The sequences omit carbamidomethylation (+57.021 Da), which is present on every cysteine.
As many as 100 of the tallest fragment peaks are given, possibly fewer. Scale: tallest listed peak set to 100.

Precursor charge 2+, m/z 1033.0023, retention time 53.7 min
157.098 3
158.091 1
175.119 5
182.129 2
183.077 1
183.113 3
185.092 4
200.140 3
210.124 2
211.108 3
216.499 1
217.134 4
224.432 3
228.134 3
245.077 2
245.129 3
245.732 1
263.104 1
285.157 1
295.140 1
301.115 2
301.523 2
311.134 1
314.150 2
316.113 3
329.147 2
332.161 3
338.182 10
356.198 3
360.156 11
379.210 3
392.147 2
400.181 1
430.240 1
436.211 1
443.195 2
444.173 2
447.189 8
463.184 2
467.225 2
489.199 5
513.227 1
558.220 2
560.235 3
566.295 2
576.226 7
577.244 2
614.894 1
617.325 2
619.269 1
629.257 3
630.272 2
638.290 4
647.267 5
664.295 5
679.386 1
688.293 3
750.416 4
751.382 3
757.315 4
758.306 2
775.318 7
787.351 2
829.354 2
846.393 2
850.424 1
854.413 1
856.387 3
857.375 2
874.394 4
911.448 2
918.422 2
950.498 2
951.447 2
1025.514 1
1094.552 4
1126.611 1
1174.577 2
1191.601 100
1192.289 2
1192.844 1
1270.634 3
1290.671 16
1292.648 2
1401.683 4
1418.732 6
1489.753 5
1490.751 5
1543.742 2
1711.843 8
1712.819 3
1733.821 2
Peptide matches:
* SPFDEAQVPGSAEALVEYR (0.99)
Formula: C91H137N23O32; Error: +4.9 ppm; Share of listed intensity explained: 73%; Bonds covered: 14 of 18; Taxon: Streptomyces peucetius
Peak identities:
* 175.12 = y(1)
* 338.18 = y(2)
* 467.23 = y(3)
* 566.30 = y(4)
* 750.42 = y(6)
* 950.50 = y(8)
* 1094.55 = y(10)
* 1191.60 = y(11)
* 1290.67 = y(12)
* 1418.73 = y(13)
* 1489.75 = y(14)
* 1733.82 = y(16)
* 185.09 = b(2)
* 332.16 = b(3)
* 447.19 = b(4)
* 576.23 = b(5)
* 647.27 = b(6)
* 775.32 = b(7)
* 874.39 = b(8)
* 158.09 = y(1)-NH3
* 1174.58 = y(11)-NH3
* 314.15 = b(3)-H2O
* 558.22 = b(5)-H2O
* 629.26 = b(6)-H2O
* 757.32 = b(7)-H2O
* 758.31 = b(7)-NH3
* 856.39 = b(8)-H2O
* 857.38 = b(8)-NH3
* 157.10 = a(2)
* 619.27 = a(6)
* 200.14 = int(QV-CO)
* 217.13 = int(PF-CO)
* 228.13 = int(QV)
* 245.08 = int(DE)
* 245.13 = int(PF)
* 263.10 = int(FD)
* 311.13 = int(EAQ-H2O)
* 316.11 = int(DEA)
* 329.15 = int(EAQ)
* 360.16 = int(PFD)
* 392.15 = int(FDE)
* 444.17 = int(DEAQ)
* 463.18 = int(FDEA)
* 489.20 = int(PFDE)
* 560.24 = int(PFDEA)
* 688.29 = int(PFDEAQ)
* 1490.75 = y(14) isotope

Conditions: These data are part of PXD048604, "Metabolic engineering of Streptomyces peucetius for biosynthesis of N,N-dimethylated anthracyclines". The material is from Streptomyces peucetius subsp. caesius. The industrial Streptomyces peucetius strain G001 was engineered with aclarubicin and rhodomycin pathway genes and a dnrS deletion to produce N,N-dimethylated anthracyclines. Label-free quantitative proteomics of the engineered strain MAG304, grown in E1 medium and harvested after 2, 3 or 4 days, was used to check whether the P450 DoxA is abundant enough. The enzyme used for digestion was trypsin. Setup: Q Exactive HF, HCD.